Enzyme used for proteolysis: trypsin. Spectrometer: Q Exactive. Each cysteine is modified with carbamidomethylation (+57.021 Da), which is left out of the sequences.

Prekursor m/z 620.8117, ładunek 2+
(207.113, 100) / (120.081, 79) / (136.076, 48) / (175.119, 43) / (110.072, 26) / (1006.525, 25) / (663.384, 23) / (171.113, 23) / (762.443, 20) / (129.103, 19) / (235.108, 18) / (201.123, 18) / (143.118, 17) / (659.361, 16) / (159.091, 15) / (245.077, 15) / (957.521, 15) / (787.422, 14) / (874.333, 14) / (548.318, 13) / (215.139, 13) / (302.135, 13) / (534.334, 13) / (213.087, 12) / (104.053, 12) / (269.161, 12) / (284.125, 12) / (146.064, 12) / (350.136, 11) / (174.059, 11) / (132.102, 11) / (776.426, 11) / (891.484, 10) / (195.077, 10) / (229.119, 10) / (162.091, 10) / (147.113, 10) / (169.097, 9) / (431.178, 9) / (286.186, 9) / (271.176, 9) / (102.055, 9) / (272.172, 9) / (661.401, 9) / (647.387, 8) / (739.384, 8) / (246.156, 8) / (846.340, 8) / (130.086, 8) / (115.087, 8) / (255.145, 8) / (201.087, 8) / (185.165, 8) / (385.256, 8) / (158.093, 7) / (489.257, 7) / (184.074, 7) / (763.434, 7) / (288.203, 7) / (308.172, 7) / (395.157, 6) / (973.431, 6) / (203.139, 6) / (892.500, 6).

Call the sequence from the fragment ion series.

The precursor at m/z 620.8117 with charge 2+ has a neutral mass of 1239.609 Da.

Series: y; read from: C-terminus; start: water plus a proton (19.018):
y1 175.119: +156.101 = R
y2 288.203: +113.084 = L/I
y4 534.334: +246.131 = a gap that fits F + V (order open)
y5 663.384: +129.050 = E
y6 762.443: +99.059 = V
y7 891.484: +129.041 = E
y8 1006.525: +115.041 = D
From the last y ion to the intact peptide (MH+): 234.09 = a gap that fits A + Y, or F + S (order open)

b ladder (N-terminus first), start = proton (1.007):
b2 235.108: +234.101 = a gap that fits A + Y, or F + S, or H + P (order open)
b3 350.136: +115.028 = D

So far the sequence reads [234.101]DEVE[246.131]LR, with masses in place of the unread parts. Leu and Ile weigh the same, so both are written L.

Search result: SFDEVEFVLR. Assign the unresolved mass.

234.101 Da is SF, whose residues add up to 234.100.
246.131 Da is FV, whose residues add up to 246.137.
Calculated mass 1239.614 Da; observed 1239.609 Da.

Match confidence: 99%
Fragment matches:
| m/z | ion |
|---|---|
| 102.055 | imm E |
| 120.081 | imm F |
| 158.093 | y1-NH3 |
| 175.119 | y1 |
| 207.113 | a2 |
| 235.108 | b2 |
| 271.176 | y2-NH3 |
| 288.203 | y2 |
| 350.136 | b3 |
| 534.334 | y4 |
| 663.384 | y5 |
| 762.443 | y6 |
| 891.484 | y7 |
| 1006.525 | y8 |